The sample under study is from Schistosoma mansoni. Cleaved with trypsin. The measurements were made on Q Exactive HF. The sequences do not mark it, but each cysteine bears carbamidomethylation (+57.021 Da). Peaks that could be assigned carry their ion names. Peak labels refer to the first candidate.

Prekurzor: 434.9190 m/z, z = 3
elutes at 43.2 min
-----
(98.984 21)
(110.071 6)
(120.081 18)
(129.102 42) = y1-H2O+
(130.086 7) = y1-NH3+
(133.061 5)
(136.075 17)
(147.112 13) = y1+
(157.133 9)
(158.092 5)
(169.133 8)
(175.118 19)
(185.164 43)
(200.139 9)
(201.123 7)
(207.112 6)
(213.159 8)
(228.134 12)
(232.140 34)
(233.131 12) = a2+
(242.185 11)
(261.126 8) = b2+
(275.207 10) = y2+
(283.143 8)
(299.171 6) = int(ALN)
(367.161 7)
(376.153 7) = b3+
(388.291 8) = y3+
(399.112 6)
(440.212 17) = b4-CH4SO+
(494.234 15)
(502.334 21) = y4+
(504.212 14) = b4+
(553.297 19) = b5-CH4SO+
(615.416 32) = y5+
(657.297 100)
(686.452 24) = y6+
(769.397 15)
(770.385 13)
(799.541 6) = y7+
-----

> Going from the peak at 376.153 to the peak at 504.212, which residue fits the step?
The gap amounts to 128.059; the matching residue is glutamine (Q) at residue mass 128.059.

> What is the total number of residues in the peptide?
Length: 11 residues.

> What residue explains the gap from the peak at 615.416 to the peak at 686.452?
It works out to 71.036, which fits alanine (A) (residue mass 71.037).

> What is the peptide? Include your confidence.
1) M(ox)LDQLALNLKK (99%)

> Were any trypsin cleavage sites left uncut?
1 (after K10).

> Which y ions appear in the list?
y1, y2, y3, y4, y5, y6 and y7.

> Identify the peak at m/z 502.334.
The peak at m/z 502.334 is y4+: the last 4 residues (NLKK), charge 1+.

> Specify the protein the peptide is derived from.
Putative titin (G4V6G9), residues 734 to 744.